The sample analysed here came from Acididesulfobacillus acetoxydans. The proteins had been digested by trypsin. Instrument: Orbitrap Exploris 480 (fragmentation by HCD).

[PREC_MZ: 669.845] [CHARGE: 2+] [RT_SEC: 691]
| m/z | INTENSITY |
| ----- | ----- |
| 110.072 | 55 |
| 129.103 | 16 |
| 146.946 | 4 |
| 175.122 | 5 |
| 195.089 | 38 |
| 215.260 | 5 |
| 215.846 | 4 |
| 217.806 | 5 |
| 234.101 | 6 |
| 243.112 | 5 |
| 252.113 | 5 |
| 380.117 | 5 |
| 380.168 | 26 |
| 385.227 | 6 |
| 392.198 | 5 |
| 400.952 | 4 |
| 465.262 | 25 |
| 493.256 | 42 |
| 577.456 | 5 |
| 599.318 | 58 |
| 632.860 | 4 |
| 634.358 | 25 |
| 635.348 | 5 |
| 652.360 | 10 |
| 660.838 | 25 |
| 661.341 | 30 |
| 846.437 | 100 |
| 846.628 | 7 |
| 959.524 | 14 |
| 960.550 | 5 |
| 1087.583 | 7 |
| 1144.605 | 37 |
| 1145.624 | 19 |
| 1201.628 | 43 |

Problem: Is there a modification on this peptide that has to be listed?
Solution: No, none to report.

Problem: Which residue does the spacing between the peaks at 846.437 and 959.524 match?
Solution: For a gap of 113.087, the match is leucine or isoleucine (L/I), with residue mass 113.084.

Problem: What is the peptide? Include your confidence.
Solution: HGGQIPDSATLSR
Confidence: secure, 99%

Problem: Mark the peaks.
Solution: 846.44: y8+, 110.07: immonium H, 1201.63: y12+, 493.26: b5+, 195.09: b2+, 1144.61: y11+, 661.34: parent-NH3++, 380.17: b4+, 465.26: a5+, 660.84: parent-H2O++, 634.36: y6+, 959.52: y9+, 1087.58: y10+, 234.10: b3-H2O+, 252.11: b3+, 243.11: GGQ internal, 175.12: y1+

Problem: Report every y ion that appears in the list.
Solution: y1, y6, y8, y9, y10, y11 and y12.

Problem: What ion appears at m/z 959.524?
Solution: The ion y9+ accounts for m/z 959.524: the last 9 residues (IPDSATLSR), charge 1+.

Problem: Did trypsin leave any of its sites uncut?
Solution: None present.